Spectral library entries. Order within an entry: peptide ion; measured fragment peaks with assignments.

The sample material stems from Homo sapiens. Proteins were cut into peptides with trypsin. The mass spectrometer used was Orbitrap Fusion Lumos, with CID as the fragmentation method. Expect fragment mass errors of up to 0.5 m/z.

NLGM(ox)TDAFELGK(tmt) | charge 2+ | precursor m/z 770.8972
285.20 : 58 b3
376.30 : 261 y1
421.16 : 54
432.24 : 134 b4
433.23 : 999 y2
434.14 : 95 y2 iso1
534.13 : 76
546.35 : 720 y3
547.33 : 80 y3 iso1
614.19 : 73
628.80 : 59 y9^2
630.30 : 84 b6-18
631.25 : 55
639.36 : 73
648.37 : 393 b6
657.35 : 643 y10^2
675.40 : 803 y4
676.49 : 147 y4 iso1
684.23 : 63
694.65 : 55
701.23 : 128 b7-18
702.23 : 182 b7-17
710.02 : 64
713.66 : 195
719.32 : 103 b7
730.18 : 110
738.87 : 261
739.80 : 122
744.47 : 176
749.61 : 55
753.29 : 306
762.04 : 436 precursor-18^2
822.44 : 662 y5
823.46 : 107 y5 iso1
831.35 : 100
844.23 : 52
848.56 : 56
849.37 : 224 b8-17
866.35 : 147 b8
881.20 : 81
893.56 : 353 y6
894.77 : 92
939.50 : 60
943.86 : 55
945.13 : 136
960.43 : 77
975.83 : 61
977.47 : 99 b9-18
978.42 : 199 b9-17
995.45 : 173 b9
996.43 : 70 b9 iso1
1008.52 : 324 y7
1009.65 : 77 y7 iso1
1073.50 : 111
1083.57 : 71
1090.46 : 101 b10-18
1091.42 : 240 b10-17
1108.53 : 291 b10
1109.61 : 544 y8
1110.58 : 120 y8 iso1
1148.46 : 60 b11-17
1165.32 : 79
1256.70 : 55 y9
1313.67 : 135 y10
How sure: 0.99

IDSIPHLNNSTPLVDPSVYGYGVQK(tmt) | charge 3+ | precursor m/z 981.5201
376.27 : 143 y1
425.21 : 168
504.36 : 536 y2
505.34 : 113 y2 iso1
603.40 : 156 y3
660.44 : 660 y4
661.38 : 250 y4 iso1
664.06 : 999 y10^2
715.42 : 182
722.01 : 138
742.47 : 123 b14-18^2
771.13 : 124 y12^2
809.08 : 193 b15^2
823.56 : 325 y5
824.52 : 196 y5 iso1
825.88 : 161
876.24 : 970 y14^2
877.01 : 179
880.55 : 831 y6
881.56 : 406 y6 iso1
887.50 : 127
891.62 : 169
895.15 : 112
914.59 : 133
926.70 : 166 y15^2
932.82 : 205
941.77 : 417
942.81 : 130
950.82 : 346 b18^2
1023.37 : 228
1024.12 : 124
1029.62 : 183
1032.31 : 468 b19^2
1032.95 : 127
1043.57 : 801 y7
1044.61 : 363 y7 iso1
1051.91 : 127
1061.24 : 188
1084.46 : 142 y18^2
1115.57 : 182
1120.18 : 132
1133.30 : 119 b21-18^2
1142.40 : 579 b21^2
1143.17 : 202
1171.01 : 229 b22^2
1174.69 : 160 b11-18
1175.61 : 142
1189.65 : 118
1192.65 : 448 b11
1193.62 : 288 b11 iso1
1211.93 : 199
1220.48 : 600 b23^2
1221.16 : 260
1257.99 : 277 y21^2
1284.68 : 330
1326.75 : 392 y10
1327.72 : 309 y10 iso1
1441.84 : 360 y11
1442.77 : 309 y11 iso1
1443.66 : 128
1501.88 : 218 b14
1502.87 : 260
1616.92 : 350 b15
1617.95 : 316 b15 iso1
How sure: 0.99

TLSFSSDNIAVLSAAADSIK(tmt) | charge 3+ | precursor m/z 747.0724
376.29 : 614 y1
377.27 : 46 y1 iso1
489.36 : 240 y2
490.35 : 33 y2 iso1
498.66 : 31
519.86 : 30
529.14 : 43
576.44 : 92 y3
598.28 : 43
624.83 : 53 b12^2
634.49 : 33
659.43 : 57
665.11 : 36
668.50 : 45
669.34 : 37
670.10 : 41
673.20 : 200
674.04 : 94
691.40 : 191 y4
694.95 : 254
699.36 : 32
703.75 : 42
706.44 : 39
708.59 : 29
712.06 : 26
715.36 : 48
721.57 : 34
725.16 : 38
726.34 : 30
727.18 : 47
729.07 : 112
730.13 : 68
735.07 : 96
738.04 : 94
739.23 : 45
762.47 : 65 y5
768.49 : 32
775.03 : 159 b16^2
807.39 : 42
820.17 : 114
821.06 : 115
823.24 : 28
824.15 : 27
830.70 : 34
832.53 : 79 b17^2
833.45 : 63
857.96 : 33
867.03 : 115 b18-18^2
876.06 : 417 b18^2
886.72 : 31
896.01 : 31 y16^2
902.38 : 60
914.66 : 70
923.68 : 999 b19-18^2
925.15 : 35
932.66 : 281 b19^2
958.71 : 33
959.49 : 52
965.50 : 35 b9
1004.32 : 63
1013.27 : 53 y18^2
1036.52 : 34 b10
1135.67 : 85 b11
1248.75 : 54 b12
How sure: 0.99

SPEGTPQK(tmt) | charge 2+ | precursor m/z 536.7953
184.95 : 16
221.15 : 31
223.08 : 59
224.03 : 16
225.04 : 16
281.08 : 57
282.03 : 57
296.03 : 41 b3-18
297.00 : 39
298.24 : 21
301.33 : 61
314.05 : 28 b3
330.10 : 15
367.06 : 15
371.24 : 118 y5-18^2 or b4
372.26 : 20
373.00 : 47
376.18 : 51 y1
426.21 : 21
432.87 : 43
436.10 : 43
437.10 : 37
438.99 : 53
444.43 : 17
447.09 : 23
448.49 : 16
449.57 : 16
454.10 : 157 b5-18
455.09 : 34 b5-18 iso1
457.03 : 21
464.43 : 21
472.11 : 187 b5
473.16 : 37 b5 iso1
474.15 : 20
484.78 : 17
487.08 : 39
491.54 : 15
501.83 : 19
504.15 : 128 y2
505.11 : 30 y2 iso1
506.38 : 18
509.68 : 56
514.55 : 25
515.49 : 999
516.15 : 31
517.07 : 36
517.82 : 31
519.05 : 269
519.96 : 78
520.87 : 38
524.65 : 41
527.91 : 362 precursor-18^2
531.27 : 29
549.75 : 18
601.28 : 524 y3
602.29 : 109 y3 iso1
605.18 : 15
622.70 : 23
694.42 : 24
702.33 : 30 y4
725.72 : 39
726.57 : 23
759.42 : 52 y5
760.46 : 24 y5 iso1
How sure: 0.99

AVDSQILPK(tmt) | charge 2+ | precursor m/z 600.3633
373.06 : 14
376.27 : 38 y1
382.19 : 10
386.14 : 11
414.27 : 14
430.22 : 16
444.21 : 13
447.88 : 13
458.23 : 11
472.62 : 35
473.31 : 999 y2
474.27 : 77 y2 iso1
481.19 : 11
483.32 : 30 b5-18
487.24 : 34
499.31 : 11
501.20 : 81 b5
502.11 : 13 b5 iso1
513.32 : 10
515.26 : 18
557.30 : 22
568.31 : 10
569.11 : 12
574.18 : 10
575.53 : 10
578.33 : 10
579.28 : 19
582.31 : 37
583.00 : 18
586.39 : 350 y3
587.29 : 71 y3 iso1
588.38 : 19
591.55 : 86 precursor-18^2
594.38 : 14
612.33 : 12
614.34 : 196 b6
615.28 : 25 b6 iso1
628.33 : 40
692.36 : 15
699.48 : 171 y4
700.46 : 22 y4 iso1
701.41 : 17
709.40 : 65 b7-18
710.32 : 49
711.26 : 12
726.70 : 28
727.42 : 612 b7
728.39 : 96 b7 iso1
770.42 : 12
814.54 : 25
824.45 : 15
827.53 : 18
914.60 : 11
984.61 : 11
How sure: 0.99